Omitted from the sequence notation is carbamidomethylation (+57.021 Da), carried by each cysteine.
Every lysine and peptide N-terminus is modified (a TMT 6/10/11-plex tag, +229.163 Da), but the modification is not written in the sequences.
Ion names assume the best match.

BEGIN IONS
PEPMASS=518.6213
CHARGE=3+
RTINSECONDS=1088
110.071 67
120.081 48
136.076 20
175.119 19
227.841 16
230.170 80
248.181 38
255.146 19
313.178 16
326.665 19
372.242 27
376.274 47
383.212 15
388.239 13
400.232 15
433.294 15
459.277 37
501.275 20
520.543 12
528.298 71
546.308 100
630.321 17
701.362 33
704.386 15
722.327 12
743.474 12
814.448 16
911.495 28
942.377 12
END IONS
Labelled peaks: 175.119 is y1+ +R; 400.232 is y4+ +GAP; 501.275 is y5+ +T; 630.321 is y6+ +E; 701.362 is y7+ +A; 814.448 is y8+ +L; 911.495 is y9+ +P; 388.239 is b2+ +SA; 459.277 is b3+ +A; 546.308 is b4+ +S; 255.146 is y2-NH3+; 528.298 is b4-H2O+; 230.170 is intact tag
Peptide: SAASPPLAETGAPR
Confidence: almost certain
Mods: only the fixed ones; Molecular formula: C64[13C]4H113N18[15N]O22; Share of listed intensity explained: 54%; Protein: ProSAAS (PCSK1N, Q9UHG2); Position in protein: 44-57; Organism: Homo sapiens; Measured neutral mass: 1552.842 Da

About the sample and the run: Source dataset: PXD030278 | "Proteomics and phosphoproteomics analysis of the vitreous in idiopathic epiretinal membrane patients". The sample derives from Homo sapiens. Recorded for this sample: material: vitreous humor. Digested with trypsin. Mass spectrometer Orbitrap Exploris 480, fragmentation HCD.